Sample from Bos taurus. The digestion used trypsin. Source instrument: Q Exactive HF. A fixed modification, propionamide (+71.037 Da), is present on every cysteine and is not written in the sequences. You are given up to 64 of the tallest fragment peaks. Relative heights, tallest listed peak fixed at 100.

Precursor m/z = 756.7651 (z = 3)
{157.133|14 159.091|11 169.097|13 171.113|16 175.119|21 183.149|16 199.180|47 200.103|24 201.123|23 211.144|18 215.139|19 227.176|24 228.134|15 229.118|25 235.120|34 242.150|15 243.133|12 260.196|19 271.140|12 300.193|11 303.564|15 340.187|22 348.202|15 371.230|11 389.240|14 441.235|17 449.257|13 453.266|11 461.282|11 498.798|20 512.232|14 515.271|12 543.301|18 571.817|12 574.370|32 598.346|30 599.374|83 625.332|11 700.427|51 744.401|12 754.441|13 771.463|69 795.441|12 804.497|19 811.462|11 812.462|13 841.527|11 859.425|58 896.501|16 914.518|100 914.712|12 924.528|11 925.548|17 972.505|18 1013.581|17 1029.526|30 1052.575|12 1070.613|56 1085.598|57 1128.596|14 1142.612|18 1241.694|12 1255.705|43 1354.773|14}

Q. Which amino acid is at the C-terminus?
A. Lysine [K].

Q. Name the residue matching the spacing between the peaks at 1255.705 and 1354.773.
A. The step is 99.068; valine (V) has residue mass 99.068 and matches it.

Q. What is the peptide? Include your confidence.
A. ILPHLPGLEDLGVE(+14.02)ATPLELK
Probability correct: 0.90

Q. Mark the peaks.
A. 171.113 (GL internal); 183.149 (LP-CO internal); 199.180 (a2); 201.123 (DL-CO internal); 211.144 (LP internal); 215.139 (LE-CO internal); 227.176 (b2); 229.118 (DL internal); 235.120 (PH internal); 243.133 (LE internal); 260.196 (y2); 300.193 (y5++); 340.187 (PLE internal); 348.202 (LPH internal); 371.230 (y3-H2O); 389.240 (y3); 441.235 (TPLE internal); 449.257 (y8-NH3++); 461.282 (b4); 512.232 (PGLED internal); 543.301 (b10++); 574.370 (b5); 599.374 (y5); 700.427 (y6); 754.441 (y7-NH3); 771.463 (y7); 841.527 (b8); 896.501 (y8-H2O); 914.518 (y8); 1013.581 (y9); 1052.575 (b20-H2O++); 1070.613 (y10); 1085.598 (b10); 1255.705 (b12); 1354.773 (b13)